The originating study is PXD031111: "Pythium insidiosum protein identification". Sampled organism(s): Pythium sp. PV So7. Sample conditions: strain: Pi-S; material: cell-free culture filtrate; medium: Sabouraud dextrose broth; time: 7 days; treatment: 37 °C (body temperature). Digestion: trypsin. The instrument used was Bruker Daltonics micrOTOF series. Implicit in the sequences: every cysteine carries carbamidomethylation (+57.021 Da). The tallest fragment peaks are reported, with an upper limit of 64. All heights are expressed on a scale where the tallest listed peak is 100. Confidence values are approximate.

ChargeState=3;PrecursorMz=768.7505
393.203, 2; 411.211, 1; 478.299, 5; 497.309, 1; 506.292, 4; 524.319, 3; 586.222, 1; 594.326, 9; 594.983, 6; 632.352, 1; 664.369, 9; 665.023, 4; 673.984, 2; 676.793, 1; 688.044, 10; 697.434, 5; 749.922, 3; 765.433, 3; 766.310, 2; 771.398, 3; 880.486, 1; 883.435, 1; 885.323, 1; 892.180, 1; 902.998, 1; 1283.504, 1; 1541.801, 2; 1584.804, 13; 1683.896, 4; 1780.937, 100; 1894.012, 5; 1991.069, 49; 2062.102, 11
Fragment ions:
1584.804	y14
1683.896	y15 +V
1780.937	y16 +P
1894.012	y17 +I
1991.069	y18 +P
2062.102	y19 +A
688.044	y19+++
506.292	b5-H2O
What it could be:
- ELAPIPVGANAYDVFKDFIPK - 0.90
Mods: none; Calculated monoisotopic mass: 2303.2202 Da; Mass error: +4.1 ppm; Intensity explained: 73%; Bonds covered: 6 of 20; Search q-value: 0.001